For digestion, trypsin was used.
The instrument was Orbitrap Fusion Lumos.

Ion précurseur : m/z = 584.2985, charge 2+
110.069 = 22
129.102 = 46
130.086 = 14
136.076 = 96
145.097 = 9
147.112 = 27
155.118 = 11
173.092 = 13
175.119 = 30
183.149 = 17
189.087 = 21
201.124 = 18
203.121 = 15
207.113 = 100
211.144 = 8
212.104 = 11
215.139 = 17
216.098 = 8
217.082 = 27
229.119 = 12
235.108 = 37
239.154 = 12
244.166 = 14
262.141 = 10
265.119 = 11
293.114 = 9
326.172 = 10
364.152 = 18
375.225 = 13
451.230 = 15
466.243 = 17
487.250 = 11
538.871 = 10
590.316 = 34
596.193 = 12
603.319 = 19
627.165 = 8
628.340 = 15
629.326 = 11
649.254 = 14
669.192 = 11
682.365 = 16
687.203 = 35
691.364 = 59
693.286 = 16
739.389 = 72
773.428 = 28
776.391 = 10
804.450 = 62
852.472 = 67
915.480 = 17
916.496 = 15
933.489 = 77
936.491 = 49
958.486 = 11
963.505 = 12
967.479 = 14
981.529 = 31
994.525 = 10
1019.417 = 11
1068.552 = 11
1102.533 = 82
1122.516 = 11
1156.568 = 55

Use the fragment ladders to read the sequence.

Converting the precursor at m/z 584.2985 (2+) to neutral mass gives 1166.582 Da.

y ladder as read from the C-terminus, with water plus a proton (19.018) as the base:
y1 147.112: +128.094 = K
y2 262.141: +115.029 = D
y3 375.225: +113.084 = L/I
y5 590.316: +215.091 = a gap (could be N + T, or Q + S, in either order)
y6 691.364: +101.048 = T
y7 804.450: +113.086 = L/I
y8 933.489: +129.039 = E
Difference between MH+ and the last y ion: 234.10 = a gap (could be A + Y, or F + S, or H + P, in either order)

Take a proton (1.007) as the start and read the b series from the N-terminus:
b2 235.108: +234.101 = a gap (could be A + Y, or F + S, or H + P, in either order)
b3 364.152: +129.044 = E

Sequence with mass gaps: <gap 234.101>ELT<gap 215.091>LDK. Read L as L or I.

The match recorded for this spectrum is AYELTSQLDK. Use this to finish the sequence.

234.101 = AY (calculated 234.100)
215.091 = SQ (calculated 215.091)
The whole peptide comes to 1166.582 Da, against 1166.582 measured.

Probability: 0.99
Fragment annotation: 129.10 y1-H2O | 130.09 y1-NH3 | 136.08 immonium Y | 147.11 y1 | 207.11 a2 | 235.11 b2 | 262.14 y2 | 364.15 b3 | 375.23 y3 | 590.32 y5 | 691.36 y6 | 804.45 y7 | 915.48 y8-H2O | 933.49 y8